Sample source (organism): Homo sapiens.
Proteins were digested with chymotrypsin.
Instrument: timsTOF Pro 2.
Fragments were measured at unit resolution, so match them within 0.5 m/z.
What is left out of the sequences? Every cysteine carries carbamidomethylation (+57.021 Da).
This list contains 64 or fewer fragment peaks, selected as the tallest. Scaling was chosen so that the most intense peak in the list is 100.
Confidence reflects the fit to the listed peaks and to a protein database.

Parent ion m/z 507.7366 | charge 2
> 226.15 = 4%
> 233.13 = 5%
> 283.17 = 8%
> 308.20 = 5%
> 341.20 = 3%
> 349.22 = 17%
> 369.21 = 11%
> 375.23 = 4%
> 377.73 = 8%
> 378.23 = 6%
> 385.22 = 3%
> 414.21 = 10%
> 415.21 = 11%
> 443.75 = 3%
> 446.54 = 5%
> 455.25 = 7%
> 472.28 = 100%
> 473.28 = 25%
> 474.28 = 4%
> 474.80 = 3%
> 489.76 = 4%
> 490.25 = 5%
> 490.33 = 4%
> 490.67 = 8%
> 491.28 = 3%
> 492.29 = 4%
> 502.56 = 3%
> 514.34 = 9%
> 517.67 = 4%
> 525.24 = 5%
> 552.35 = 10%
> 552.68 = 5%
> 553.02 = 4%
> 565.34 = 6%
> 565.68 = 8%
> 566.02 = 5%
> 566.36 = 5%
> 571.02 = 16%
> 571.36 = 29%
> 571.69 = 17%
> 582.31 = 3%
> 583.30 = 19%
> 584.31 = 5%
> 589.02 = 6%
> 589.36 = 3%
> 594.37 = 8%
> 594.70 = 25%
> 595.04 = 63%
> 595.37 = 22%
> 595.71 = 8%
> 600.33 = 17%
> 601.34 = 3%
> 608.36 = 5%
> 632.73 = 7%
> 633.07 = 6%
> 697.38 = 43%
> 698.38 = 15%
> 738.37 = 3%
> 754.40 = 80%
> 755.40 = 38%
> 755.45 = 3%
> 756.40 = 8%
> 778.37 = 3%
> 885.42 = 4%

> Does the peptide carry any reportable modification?
Modifications to report: none.

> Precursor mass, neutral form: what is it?
Neutral mass = 2 × (m/z − 1.00728) = 1013.459 Da.

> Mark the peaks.
375.23,y3
472.28,y4
600.33,y5
697.38,y6
349.22,y6^2
754.40,y7
377.73,y7^2
885.42,y8
415.21,b4
455.25,y4-NH3
582.31,y5-H2O
583.30,y5-NH3
525.24,b5-H2O
778.37,b7-H2O
233.13,a2
473.28,y4 M+1
584.31,y5-NH3 M+1
601.34,y5 M+1
698.38,y6 M+1
755.40,y7 M+1

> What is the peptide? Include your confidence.
EMGPQPRAE (near certain, 99%)

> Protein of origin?
S-arrestin (SAG, P10523), residues 187 to 195.

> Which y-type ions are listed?
y3, y4, y5, y6, y7 and y8.

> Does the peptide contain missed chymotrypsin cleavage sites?
Zero missed sites.